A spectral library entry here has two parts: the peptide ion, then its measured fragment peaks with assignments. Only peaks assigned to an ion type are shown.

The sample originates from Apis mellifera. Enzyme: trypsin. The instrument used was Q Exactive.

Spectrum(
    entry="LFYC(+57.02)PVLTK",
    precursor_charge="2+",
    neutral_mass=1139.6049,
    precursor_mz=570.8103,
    productMz=[120.081,136.076,233.165,557.368,129.102,880.460,717.393,147.113,197.128,361.245,169.134,130.086,357.160,324.102,248.161,310.212,520.222,411.257,261.160,133.043],
    intensity=[999,479,439,432,362,343,220,199,186,157,136,126,77,71,63,60,55,52,52,28],
    annotation=["immonium F","immonium Y","a2","y5","y1-18","y7","y6","y1","int PV","y3","int PV-28","y1-17","int C(+57.02)PV","int YC(+57.02)","y2","int PVL","int YC(+57.02)PV","int PVLT","b2","immonium C(cam)"]
)
Conf.: 99%